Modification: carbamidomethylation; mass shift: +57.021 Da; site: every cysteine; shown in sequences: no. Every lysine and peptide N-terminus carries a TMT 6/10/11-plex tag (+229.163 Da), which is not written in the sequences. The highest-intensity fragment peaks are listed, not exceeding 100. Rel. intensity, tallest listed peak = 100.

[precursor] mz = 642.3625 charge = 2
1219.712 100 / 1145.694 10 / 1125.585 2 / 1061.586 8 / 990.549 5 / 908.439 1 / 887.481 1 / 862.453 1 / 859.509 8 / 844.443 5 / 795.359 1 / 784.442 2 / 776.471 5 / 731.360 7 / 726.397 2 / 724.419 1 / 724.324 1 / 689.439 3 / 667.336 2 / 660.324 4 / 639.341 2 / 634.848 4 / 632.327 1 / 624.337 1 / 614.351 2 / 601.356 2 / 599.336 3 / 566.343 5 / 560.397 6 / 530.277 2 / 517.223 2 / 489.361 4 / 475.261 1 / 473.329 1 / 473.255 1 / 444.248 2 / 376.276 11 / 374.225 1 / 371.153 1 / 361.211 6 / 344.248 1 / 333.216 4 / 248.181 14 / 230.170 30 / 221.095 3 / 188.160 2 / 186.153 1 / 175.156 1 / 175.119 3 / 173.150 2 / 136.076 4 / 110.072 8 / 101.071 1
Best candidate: MM(ox)SEAIK (0.85)
Modifications: oxidation on M2
Explained intensity: 33%
Bonds covered: 6 of 6
Source protein: Orotidine 5'-phosphate decarboxylase (pyrF, P65595)
Species: Staphylococcus aureus
Measured neutral mass: 1282.710 Da
Order not fixed by the main ion series: none
Peak identities:
376.28,y1
489.36,y2
560.40,y3
689.44,y4
776.47,y5
361.21,b1
724.32,b4
795.36,b5
908.44,b6
859.51,y6-CH4SO
444.25,b2-CH4SO
660.32,b4-CH4SO
731.36,b5-CH4SO
844.44,b6-CH4SO
333.22,a1
230.17,intact tag

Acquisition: Species: Staphylococcus aureus. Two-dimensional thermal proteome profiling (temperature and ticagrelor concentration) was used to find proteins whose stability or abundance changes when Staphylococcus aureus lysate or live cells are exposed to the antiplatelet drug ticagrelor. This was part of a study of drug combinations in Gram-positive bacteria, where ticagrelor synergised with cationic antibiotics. Digest: trypsin. Spectrometer: Q Exactive.